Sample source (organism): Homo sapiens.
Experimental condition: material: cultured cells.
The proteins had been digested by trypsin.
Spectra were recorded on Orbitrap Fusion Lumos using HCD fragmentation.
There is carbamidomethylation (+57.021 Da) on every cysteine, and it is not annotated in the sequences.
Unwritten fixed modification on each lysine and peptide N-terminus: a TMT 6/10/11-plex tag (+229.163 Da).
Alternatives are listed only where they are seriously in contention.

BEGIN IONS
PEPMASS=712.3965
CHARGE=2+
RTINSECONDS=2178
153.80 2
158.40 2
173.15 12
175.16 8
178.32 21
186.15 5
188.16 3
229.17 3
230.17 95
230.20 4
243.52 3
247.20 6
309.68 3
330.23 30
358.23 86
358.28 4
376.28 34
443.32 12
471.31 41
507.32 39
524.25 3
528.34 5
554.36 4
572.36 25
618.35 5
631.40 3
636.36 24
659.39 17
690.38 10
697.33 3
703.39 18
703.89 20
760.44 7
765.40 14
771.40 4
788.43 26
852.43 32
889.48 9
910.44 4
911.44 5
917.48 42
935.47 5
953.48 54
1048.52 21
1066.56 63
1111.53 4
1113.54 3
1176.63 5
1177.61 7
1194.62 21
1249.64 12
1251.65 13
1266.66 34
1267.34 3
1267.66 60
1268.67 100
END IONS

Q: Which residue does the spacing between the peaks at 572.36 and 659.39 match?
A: Subtraction gives 87.03, which matches the residue mass of serine (S) (87.03).

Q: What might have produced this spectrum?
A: QLTSEEMK
Match confidence: secure
Other contenders: none found

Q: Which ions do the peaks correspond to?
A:
- intact tag, 230.17
- a1, 330.23
- b1, 358.23
- y1, 376.28
- a2, 443.32
- b2, 471.31
- y2, 507.32
- b3, 572.36
- y3-18, 618.35
- a4, 631.40
- y3, 636.36
- b4, 659.39
- precursor-18^2+, 703.39
- precursor-17^2+, 703.89
- a5, 760.44
- y4, 765.40
- b5-17, 771.40
- b5, 788.43
- y5, 852.43
- b6, 917.48
- y6-18, 935.47
- y6, 953.48
- b7, 1048.52
- y7, 1066.56

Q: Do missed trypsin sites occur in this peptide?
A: None.

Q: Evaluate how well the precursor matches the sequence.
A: By calculation the m/z is 712.3970, which means an error of -0.7 ppm.